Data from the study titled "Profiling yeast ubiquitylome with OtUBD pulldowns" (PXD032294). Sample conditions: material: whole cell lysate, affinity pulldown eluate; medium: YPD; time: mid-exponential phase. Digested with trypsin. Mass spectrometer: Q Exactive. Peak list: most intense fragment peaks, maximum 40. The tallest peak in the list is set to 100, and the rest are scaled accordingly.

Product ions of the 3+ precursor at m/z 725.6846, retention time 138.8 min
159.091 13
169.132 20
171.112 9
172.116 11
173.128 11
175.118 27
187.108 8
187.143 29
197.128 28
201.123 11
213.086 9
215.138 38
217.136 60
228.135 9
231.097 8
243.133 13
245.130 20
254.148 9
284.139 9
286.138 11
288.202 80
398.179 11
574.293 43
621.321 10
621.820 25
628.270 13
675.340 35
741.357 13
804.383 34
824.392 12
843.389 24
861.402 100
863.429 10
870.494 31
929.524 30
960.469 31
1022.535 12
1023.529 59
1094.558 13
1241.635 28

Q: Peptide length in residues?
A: 19 residues in total.

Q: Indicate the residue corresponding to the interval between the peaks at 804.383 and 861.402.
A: Gap: 57.019 | Match: glycine (G) | Residue mass: 57.021

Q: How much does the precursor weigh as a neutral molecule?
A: 2174.032 Da, where the mass equals 3 times (m/z − 1.00728).

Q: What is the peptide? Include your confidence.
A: MLPWNTEITEVGETGNDIR
P(correct): 99%

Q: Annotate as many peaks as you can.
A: 159.091 = Imm-W, 175.118 = y1, 187.143 = int. IT-CO, 197.128 = int. IT-H2O, 213.086 = int. TE-H2O, 215.138 = int. IT, 217.136 = a2, 231.097 = int. TE, 243.133 = int. EI, 245.130 = b2, 284.139 = int. PW, 286.138 = int. EVG, 288.202 = y2, 398.179 = int. PWN, 574.293 = y5, 628.270 = int. PWNTE, 675.340 = y6, 741.357 = int. PWNTEI, 804.383 = y7, 824.392 = y15++, 843.389 = y8-H2O, 861.402 = y8, 960.469 = y9

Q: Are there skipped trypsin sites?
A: No.

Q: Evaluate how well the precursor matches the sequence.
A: Theoretical m/z 725.6844; mass error +0.3 ppm.

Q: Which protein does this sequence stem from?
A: AP-3 complex subunit beta (APL6, P46682), residues 661 to 679.

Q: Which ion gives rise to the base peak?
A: m/z 861.402 represents y8, namely the last 8 residues (GETGNDIR), charge 1+.